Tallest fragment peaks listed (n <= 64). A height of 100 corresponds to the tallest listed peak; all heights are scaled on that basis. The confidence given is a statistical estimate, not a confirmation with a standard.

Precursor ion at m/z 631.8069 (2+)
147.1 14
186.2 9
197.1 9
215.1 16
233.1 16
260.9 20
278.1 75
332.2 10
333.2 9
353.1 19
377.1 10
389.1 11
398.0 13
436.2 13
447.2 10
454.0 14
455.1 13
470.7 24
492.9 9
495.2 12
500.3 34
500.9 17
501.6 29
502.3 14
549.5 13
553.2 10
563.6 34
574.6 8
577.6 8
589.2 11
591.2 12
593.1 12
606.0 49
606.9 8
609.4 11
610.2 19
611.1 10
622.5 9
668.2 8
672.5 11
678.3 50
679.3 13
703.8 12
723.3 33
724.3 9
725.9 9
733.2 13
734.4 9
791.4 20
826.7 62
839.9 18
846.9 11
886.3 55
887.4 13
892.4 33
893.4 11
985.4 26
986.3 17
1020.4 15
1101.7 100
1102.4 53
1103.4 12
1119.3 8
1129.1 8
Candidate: YNVYIYNGEK - near certain
PTMs: none; Monoisotopic mass: 1261.5979 Da; Precursor error: +1.1 ppm; Bond coverage: 7 of 9; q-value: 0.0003; From protein: S-layer domain protein (HMPREF0389_01452, D6GTL4); Position in protein: 150-159; Taxon: Filifactor alocis; Precursor neutral mass: 1261.599 Da; Residues whose order the peaks leave open: Y1-N2, G8-E9
Explained peaks: 147.1 y1; 278.1 b2; 333.2 y3; 377.1 b3; 447.2 y4; 610.2 y5; 723.3 y6; 724.3 y6 iso1; 886.3 y7; 887.4 y7 iso1; 985.4 y8; 986.3 y8 iso1

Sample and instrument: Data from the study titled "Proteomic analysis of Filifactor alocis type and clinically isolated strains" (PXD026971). The sample was obtained from Filifactor alocis. Conditions of this sample: material: cells; medium: fastidious anaerobe agar; time: 3 days; extract: tryptic digest (PreOmics iST). The digest was prepared with trypsin. Data were collected with HCD fragmentation on Orbitrap Fusion. Low-resolution MS/MS; allow 0.5 m/z on fragment masses.